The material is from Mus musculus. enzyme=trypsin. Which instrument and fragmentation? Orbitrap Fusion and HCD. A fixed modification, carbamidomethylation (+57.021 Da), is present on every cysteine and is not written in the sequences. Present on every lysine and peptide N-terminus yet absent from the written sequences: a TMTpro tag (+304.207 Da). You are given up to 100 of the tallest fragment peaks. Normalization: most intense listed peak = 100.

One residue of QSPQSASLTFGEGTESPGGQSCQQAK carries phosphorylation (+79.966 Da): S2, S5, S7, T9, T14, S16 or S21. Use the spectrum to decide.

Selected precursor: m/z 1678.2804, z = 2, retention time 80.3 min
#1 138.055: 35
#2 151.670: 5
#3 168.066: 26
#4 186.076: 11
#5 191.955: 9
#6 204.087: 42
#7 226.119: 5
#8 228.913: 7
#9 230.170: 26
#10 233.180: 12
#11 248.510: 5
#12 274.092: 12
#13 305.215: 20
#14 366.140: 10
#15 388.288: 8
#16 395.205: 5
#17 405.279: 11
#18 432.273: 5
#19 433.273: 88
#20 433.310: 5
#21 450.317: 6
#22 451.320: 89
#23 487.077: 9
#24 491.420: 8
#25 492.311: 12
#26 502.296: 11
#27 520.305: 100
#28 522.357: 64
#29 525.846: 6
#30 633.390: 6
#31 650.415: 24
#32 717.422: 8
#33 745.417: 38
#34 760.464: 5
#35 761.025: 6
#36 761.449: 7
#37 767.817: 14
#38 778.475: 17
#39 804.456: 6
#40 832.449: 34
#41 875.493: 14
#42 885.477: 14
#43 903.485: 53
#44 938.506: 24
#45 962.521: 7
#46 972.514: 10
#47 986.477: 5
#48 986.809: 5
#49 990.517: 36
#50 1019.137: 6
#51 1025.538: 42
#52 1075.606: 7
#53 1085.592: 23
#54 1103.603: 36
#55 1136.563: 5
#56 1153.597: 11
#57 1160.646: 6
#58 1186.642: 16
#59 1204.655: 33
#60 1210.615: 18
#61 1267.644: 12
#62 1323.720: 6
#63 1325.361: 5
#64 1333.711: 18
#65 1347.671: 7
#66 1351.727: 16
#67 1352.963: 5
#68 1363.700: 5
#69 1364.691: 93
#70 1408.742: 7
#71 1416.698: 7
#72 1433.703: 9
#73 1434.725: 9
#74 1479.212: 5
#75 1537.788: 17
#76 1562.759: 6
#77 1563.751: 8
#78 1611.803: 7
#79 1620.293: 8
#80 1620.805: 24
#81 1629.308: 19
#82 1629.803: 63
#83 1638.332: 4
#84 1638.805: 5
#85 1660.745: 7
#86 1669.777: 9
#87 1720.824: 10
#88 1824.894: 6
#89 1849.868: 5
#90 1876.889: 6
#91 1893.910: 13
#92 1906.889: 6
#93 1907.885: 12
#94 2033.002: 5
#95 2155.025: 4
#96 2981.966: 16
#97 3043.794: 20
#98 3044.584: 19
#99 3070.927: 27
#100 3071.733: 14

The modification resides on S16; written in full, QSPQSASLTFGEGTES[Phospho]PGGQSCQQAK. Compatible with y(12) at 1660.745 and b(15) at 1824.894: S16. Not compatible: T14. Ion(s) y(6) at 1025.538, y(8) at 1210.615 and y(10) at 1364.691: match for S16, no match for S21. Supporting ion data: b(9) at 1204.655, b(10) at 1351.727 and b(12) at 1537.788. Fit: S16, not T9.

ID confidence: 90%
Peak labels:
| m/z | ion |
|---|---|
| 226.12 | PQ internal |
| 305.22 | tag ion |
| 405.28 | a(1) |
| 433.27 | b(1) |
| 433.31 | y(1)-H2O |
| 451.32 | y(1) |
| 492.31 | a(2) |
| 502.30 | b(2)-H2O |
| 520.31 | b(2) |
| 522.36 | y(2) |
| 633.39 | y(3)-NH3 |
| 650.42 | y(3) |
| 717.42 | a(4) |
| 745.42 | b(4) |
| 760.46 | y(4)-H2O |
| 761.45 | y(4)-NH3 |
| 778.48 | y(4) |
| 804.46 | a(5) |
| 832.45 | b(5) |
| 875.49 | a(6) |
| 885.48 | b(6)-H2O |
| 903.49 | b(6) |
| 938.51 | y(5) |
| 962.52 | a(7) |
| 972.51 | b(7)-H2O |
| 990.52 | b(7) |
| 1025.54 | y(6) |
| 1075.61 | a(8) |
| 1085.59 | b(8)-H2O |
| 1103.60 | b(8) |
| 1136.56 | y(7)-NH3 |
| 1153.60 | y(7) |
| 1186.64 | b(9)-H2O |
| 1204.66 | b(9) |
| 1210.62 | y(8) |
| 1267.64 | y(9) |
| 1323.72 | a(10) |
| 1333.71 | b(10)-H2O |
| 1347.67 | y(10)-NH3 |
| 1351.73 | b(10) |
| 1364.69 | y(10) |
| 1408.74 | b(11) |
| 1433.70 | y(11)-H3PO4 |
| 1537.79 | b(12) |
| 1562.76 | y(12)-H3PO4 |
| 1563.75 | y(12)-H3PO4 M+1 |
| 1629.31 | p-H3PO4 2+ |
| 1629.80 | p-H3PO4 2+ M+1 |
| 1660.75 | y(12) |
| 1669.78 | p-NH3 2+ |
| 1720.82 | y(14)-H3PO4 |
| 1824.89 | b(15) |
| 1849.87 | y(15)-H3PO4 |
| 1893.91 | b(16)-H3PO4 |
| 1906.89 | y(16)-H3PO4 |
| 1907.89 | y(16)-H3PO4 M+1 |